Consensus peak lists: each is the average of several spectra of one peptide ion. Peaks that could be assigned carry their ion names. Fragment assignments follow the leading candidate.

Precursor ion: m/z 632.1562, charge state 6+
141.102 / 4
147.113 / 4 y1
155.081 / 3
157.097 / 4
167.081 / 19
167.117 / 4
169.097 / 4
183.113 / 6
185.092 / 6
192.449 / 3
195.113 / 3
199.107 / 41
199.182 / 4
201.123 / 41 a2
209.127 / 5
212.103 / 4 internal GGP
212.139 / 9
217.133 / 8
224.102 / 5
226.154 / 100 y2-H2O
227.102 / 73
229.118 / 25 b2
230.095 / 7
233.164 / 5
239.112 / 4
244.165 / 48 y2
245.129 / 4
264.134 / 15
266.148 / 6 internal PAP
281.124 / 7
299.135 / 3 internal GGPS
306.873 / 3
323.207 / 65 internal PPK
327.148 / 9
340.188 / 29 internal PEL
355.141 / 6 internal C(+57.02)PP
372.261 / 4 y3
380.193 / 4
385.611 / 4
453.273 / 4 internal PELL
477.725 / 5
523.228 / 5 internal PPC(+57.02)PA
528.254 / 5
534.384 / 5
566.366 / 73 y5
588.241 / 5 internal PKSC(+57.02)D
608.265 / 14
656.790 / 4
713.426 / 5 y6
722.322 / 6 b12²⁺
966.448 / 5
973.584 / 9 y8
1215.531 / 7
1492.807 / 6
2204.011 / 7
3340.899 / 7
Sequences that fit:
1. VEPKSC(+57.02)DKTHTC(+57.02)PPC(+57.02)PAPELLGGPSVFLFPPKPK, 60%

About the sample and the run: Peptides were fragmented with HCD.